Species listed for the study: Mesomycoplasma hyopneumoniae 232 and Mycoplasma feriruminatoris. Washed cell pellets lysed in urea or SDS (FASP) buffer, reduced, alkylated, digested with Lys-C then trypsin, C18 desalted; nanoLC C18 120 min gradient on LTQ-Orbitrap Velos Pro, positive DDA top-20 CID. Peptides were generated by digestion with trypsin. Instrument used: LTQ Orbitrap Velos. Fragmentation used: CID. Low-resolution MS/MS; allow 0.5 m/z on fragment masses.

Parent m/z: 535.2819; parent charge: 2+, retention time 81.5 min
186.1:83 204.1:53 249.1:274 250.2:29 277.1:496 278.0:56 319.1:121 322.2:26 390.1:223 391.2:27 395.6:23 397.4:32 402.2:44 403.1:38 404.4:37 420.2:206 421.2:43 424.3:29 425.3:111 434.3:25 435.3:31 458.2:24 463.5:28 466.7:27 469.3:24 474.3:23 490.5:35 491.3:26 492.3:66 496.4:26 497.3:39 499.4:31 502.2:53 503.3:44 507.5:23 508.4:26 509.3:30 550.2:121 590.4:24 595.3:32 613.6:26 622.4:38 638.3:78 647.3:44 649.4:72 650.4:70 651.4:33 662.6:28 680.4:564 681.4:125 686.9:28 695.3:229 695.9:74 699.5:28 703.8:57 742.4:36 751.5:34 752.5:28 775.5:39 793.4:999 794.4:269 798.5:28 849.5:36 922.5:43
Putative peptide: FELFITN[Deamidated]GK - confident
Error: +0.1 ppm
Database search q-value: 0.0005
Taxon: Mesomycoplasma hyopneumoniae
Measured neutral mass: 1068.549 Da
Labelled peaks:
186.1 83 y2-H2O
204.1 53 y2
249.1 274 a2
250.2 29 n/a
277.1 496 b2
278.0 56 n/a
319.1 121 y3
322.2 26 n/a
390.1 223 b3
391.2 27 b3 13C
395.6 23 n/a
397.4 32 n/a
402.2 44 y4-H2O
403.1 38 n/a
404.4 37 n/a
420.2 206 y4
421.2 43 y4 13C
424.3 29 n/a
425.3 111 n/a
434.3 25 n/a
435.3 31 n/a
458.2 24 n/a
463.5 28 n/a
466.7 27 n/a
469.3 24 n/a
474.3 23 n/a
490.5 35 n/a
491.3 26 n/a
492.3 66 n/a
496.4 26 n/a
497.3 39 n/a
499.4 31 n/a
502.2 53 n/a
503.3 44 n/a
507.5 23 n/a
508.4 26 n/a
509.3 30 n/a
550.2 121 n/a
590.4 24 n/a
595.3 32 n/a
613.6 26 n/a
622.4 38 a5
638.3 78 n/a
647.3 44 n/a
649.4 72 n/a
650.4 70 n/a
651.4 33 n/a
662.6 28 n/a
680.4 564 y6
681.4 125 y6 13C
686.9 28 n/a
695.3 229 n/a
695.9 74 n/a
699.5 28 n/a
703.8 57 n/a
742.4 36 n/a
751.5 34 b6
752.5 28 n/a
775.5 39 n/a
793.4 999 y7
794.4 269 y7 13C
798.5 28 n/a
849.5 36 n/a
922.5 43 y8